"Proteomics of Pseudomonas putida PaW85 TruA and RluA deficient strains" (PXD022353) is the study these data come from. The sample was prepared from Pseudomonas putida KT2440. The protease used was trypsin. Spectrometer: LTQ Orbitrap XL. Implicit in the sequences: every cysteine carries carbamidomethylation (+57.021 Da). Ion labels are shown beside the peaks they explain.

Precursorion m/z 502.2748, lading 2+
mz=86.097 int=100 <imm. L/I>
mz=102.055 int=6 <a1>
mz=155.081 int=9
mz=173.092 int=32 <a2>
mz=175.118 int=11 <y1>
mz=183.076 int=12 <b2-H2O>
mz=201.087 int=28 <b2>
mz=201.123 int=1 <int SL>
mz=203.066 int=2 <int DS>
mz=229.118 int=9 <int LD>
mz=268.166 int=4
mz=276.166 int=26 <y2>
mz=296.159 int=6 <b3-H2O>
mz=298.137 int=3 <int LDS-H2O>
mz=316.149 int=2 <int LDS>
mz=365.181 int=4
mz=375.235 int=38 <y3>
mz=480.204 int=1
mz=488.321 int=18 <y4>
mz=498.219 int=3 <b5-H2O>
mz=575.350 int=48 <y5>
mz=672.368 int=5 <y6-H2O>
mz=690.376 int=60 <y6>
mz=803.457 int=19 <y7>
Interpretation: EALDSLVTR (prob. 99%)
Mods: none | Formula: C42H74N12O16 | Precursor mass error: +0.5 ppm | Share of listed intensity explained: 96% | Residues whose order the peaks leave open: E1-A2